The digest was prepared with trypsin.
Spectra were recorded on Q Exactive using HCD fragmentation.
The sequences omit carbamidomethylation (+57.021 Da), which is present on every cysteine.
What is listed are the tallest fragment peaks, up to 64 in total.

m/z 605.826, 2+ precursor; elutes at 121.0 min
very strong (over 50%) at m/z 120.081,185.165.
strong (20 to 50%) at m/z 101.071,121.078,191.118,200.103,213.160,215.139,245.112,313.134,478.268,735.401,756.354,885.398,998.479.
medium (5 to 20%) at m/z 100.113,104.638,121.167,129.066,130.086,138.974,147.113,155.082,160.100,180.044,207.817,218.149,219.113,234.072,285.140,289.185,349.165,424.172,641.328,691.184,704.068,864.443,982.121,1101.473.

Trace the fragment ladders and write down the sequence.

The precursor appears at m/z 605.826 with charge 2+; its neutral mass is 1209.637 Da.

For the y series, read from the C-terminus and start from water plus a proton (19.018):
y1 147.113: +128.095 = K
y2 218.149: +71.036 = A
y4 478.268: +260.119 = tentatively L/I + M(+15.99), or P + Y, order unknown
y5 641.328: +163.060 = Y
y6 756.354: +115.026 = D
y7 885.398: +129.044 = E
y8 998.479: +113.081 = L/I
The gap from the last y ion to the whole peptide (MH+) is 212.17, which corresponds to tentatively L/I + V, order unknown

Combined: {212.17}LEDY{260.119}AK. These steps give only the mass of each gap. Any L could be I.

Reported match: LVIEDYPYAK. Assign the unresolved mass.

212.17 Da is LV, whose residues add up to 212.152.
260.119 Da is PY, whose residues add up to 260.116.
Its calculated mass is 1209.628 Da, and the precursor gives 1209.637.

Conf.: 90%
Labelled peaks:
m/z 185.165: a2
m/z 998.479: y8
m/z 213.160: b2
m/z 885.398: y7
m/z 478.268: y4
m/z 756.354: y6
m/z 641.328: y5
m/z 218.149: y2
m/z 147.113: y1
m/z 130.086: y1-NH3